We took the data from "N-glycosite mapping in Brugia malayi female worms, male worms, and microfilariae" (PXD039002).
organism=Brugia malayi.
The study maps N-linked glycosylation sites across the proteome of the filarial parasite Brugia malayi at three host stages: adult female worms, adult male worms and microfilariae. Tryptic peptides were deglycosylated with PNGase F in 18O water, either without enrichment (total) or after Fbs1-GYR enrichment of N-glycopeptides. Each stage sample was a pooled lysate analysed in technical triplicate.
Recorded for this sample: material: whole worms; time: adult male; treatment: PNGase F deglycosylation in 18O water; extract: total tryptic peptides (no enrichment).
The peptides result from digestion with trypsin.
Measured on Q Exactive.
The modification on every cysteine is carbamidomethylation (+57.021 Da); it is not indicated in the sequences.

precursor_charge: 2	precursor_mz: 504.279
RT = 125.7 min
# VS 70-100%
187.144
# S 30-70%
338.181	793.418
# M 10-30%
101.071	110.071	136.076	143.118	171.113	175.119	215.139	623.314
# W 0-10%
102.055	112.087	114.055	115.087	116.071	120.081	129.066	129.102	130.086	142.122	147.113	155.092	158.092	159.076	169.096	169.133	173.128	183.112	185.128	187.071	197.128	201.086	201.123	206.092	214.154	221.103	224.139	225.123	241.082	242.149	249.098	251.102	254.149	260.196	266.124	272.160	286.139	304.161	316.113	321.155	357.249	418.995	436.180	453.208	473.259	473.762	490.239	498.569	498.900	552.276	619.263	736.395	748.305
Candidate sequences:
- TIGIAVDYR	almost certain
Mods: none | Elemental formula: C45H74N12O14 | Monoisotopic mass: 1006.5447 Da | Explained intensity: 68% | Bond coverage: 7 of 8 | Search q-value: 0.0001 | Protein match: 60S ribosomal protein L13 (bma-rpl-13, A0A1S0T0D4) | Protein positions: 93-101 | Species: Brugia malayi
Peak identities: 112.087 is imm R-NH3; 136.076 is imm Y; 143.118 is internal IG-CO; 158.092 is y1-NH3; 171.113 is internal IG; 175.119 is y1; 185.128 is internal IA; 187.144 is a2; 197.128 is b2-H2O; 215.139 is b2; 242.149 is internal GIA; 254.149 is b3-H2O; 272.160 is b3; 286.139 is internal AVD; 321.155 is y2-NH3; 338.181 is y2; 436.180 is y3-NH3; 453.208 is y3; 552.276 is y4; 623.314 is y5; 736.395 is y6; 793.418 is y7